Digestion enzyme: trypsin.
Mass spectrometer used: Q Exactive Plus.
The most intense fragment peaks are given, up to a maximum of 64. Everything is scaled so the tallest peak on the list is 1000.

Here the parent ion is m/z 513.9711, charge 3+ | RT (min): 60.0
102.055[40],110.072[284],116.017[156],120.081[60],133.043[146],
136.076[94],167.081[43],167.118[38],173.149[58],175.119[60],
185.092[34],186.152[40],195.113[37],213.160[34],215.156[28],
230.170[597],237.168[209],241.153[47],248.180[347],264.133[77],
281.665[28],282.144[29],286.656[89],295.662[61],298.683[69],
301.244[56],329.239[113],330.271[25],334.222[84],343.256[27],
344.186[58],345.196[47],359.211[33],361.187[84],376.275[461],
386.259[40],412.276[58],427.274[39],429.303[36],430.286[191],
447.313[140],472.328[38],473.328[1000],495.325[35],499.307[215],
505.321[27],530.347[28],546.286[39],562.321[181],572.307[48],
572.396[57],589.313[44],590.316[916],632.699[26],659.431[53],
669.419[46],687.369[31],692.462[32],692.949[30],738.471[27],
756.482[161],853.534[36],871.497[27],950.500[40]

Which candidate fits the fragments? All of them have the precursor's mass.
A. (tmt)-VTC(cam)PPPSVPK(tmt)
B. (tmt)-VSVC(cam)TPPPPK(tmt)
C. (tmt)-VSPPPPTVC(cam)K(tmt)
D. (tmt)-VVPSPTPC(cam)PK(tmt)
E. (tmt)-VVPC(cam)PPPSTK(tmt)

Which one? A, (tmt)-VTC(cam)PPPSVPK(tmt). How many b and y ions does each candidate match? 12 for A, 5 for B, 2 for C, 4 for D and 2 for E.

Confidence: 0.99
Peak assignments:
- imm C(cam), 133.043
- internal-PS-H2O, 167.081
- internal-PP-CO, 167.118
- internal-PS, 185.092
- internal-PP, 195.113
- tag ion, 230.170
- y2++, 237.168
- internal-PPS-H2O, 264.133
- internal-PPS, 282.144
- a1, 301.244
- b1, 329.239
- y1, 376.275
- b2-H2O, 412.276
- y6++, 427.274
- b2, 430.286
- y2, 473.328
- a3, 562.321
- b3-H2O, 572.307
- y3, 572.396
- b3, 590.316
- y4, 659.431
- b4, 687.369
- y5-H2O, 738.471
- y5, 756.482
- y6, 853.534
- b7-H2O, 950.500